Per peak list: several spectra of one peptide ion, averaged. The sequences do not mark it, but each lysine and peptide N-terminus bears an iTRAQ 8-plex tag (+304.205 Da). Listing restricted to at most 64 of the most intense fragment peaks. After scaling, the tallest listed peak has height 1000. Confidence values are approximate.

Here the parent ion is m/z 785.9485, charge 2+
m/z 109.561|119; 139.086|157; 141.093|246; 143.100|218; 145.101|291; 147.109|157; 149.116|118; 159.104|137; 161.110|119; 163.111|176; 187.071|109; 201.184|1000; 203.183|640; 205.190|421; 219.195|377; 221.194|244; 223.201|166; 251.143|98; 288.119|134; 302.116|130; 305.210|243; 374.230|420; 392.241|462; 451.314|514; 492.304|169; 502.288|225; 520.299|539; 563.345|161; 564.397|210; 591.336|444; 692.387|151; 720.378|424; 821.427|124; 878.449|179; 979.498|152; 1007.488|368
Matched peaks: 288.119 internal ETG | 305.210 cleaved tag | 392.241 b1 | 451.314 y1 | 492.304 a2 | 502.288 b2-H2O | 520.299 b2 | 563.345 a3 | 564.397 y2 | 591.336 b3 | 692.387 a4 | 720.378 b4 | 821.427 b5 | 878.449 b6 | 979.498 a7 | 1007.488 b7
Candidate: SQAETGEIK [99%]
PTMs: only the fixed ones
Elemental formula: C53[13C]14H115N17[15N]2O23
Cleavages seen: 8 of 8
Protein: Ribulose bisphosphate carboxylase large chain (rbcL, O03042)
Position in protein: 228-236
Protein's organism: Arabidopsis thaliana
Order not shown by the fragments: none

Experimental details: Sample origin: Arabidopsis thaliana. Method used for fragmentation: HCD.